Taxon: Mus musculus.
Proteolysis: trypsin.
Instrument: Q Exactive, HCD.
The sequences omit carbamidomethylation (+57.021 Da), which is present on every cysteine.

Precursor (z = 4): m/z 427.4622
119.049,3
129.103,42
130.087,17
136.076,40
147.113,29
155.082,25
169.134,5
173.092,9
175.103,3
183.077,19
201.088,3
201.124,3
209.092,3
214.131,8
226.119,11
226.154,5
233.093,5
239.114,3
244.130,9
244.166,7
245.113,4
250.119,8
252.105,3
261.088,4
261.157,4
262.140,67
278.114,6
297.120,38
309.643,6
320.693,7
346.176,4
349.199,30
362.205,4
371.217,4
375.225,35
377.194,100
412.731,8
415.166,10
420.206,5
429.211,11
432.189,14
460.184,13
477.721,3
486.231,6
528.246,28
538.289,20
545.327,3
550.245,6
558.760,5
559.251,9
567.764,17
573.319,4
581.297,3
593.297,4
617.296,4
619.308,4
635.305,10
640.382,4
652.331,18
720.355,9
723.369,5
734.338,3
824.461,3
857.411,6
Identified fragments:
m/z 377.194: b3
m/z 129.103: y1-H2O
m/z 136.076: Y immonium
m/z 349.199: a3
m/z 147.113: y1
m/z 130.087: y1-NH3
m/z 567.764: y9++
m/z 429.211: y7++
m/z 244.130: y2-NH3
m/z 173.092: y3-NH3++
m/z 559.251: y9-NH3++
m/z 720.355: y6
m/z 250.119: internal YN-CO
m/z 214.131: b2
m/z 278.114: internal YN
m/z 486.231: y8++
m/z 857.411: y7
m/z 420.206: y7-H2O++
m/z 558.760: y9-H2O++
m/z 619.308: y5
m/z 261.157: y2
m/z 573.319: b5
m/z 617.296: y10++
m/z 362.205: y3
m/z 239.114: internal HT
m/z 477.721: y8-NH3++
Leading candidate: RGYPVYNHTEQTNK
Posterior probability: 99%
PTMs: none; Chemical formula: C74H111N23O24; Calculated mass: 1705.8172 Da; Mass error: +1.4 ppm; Source protein: Glycine N-acyltransferase-like protein (Gm4952, Q5FW57); Location: 257-270; Species: Mus musculus